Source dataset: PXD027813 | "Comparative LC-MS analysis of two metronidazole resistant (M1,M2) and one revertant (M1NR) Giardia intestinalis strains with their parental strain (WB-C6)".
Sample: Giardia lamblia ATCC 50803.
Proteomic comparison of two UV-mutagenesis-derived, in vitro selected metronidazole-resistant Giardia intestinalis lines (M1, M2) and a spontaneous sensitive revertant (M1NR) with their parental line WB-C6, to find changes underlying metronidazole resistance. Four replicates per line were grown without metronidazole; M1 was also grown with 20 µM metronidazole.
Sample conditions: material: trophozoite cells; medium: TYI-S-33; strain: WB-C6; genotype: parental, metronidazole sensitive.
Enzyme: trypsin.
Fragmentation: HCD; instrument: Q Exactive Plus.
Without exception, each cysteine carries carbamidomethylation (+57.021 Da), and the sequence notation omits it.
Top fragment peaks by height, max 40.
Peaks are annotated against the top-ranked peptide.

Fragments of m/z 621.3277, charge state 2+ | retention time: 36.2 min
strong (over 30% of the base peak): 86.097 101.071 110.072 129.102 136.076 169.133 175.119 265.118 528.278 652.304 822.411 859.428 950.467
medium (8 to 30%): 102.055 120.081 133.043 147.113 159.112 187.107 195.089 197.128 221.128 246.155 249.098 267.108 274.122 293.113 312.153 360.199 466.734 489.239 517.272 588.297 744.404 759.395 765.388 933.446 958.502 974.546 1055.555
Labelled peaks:
  86.10 imm(L/I)
  101.07 imm(Q)
  102.06 imm(E)
  159.11 a2+
  175.12 y1+
  187.11 b2+
  246.16 y2+
  312.15 internal PVD
  528.28 y9++
  744.40 y6+
  859.43 y7+
  958.50 y8+
  1055.56 y9+
Best candidate: VSPVDQQEIAR 99%
Calculated monoisotopic mass: 1240.6412 Da | Precursor mass error: -0.3 ppm | Cleavages seen: 6 of 10 | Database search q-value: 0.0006 | From protein: Protein 21.6 (GL50803_0017005, A8BJR2) | Residues: 178-188 | Taxon: Giardia intestinalis | Neutral mass: 1240.641 Da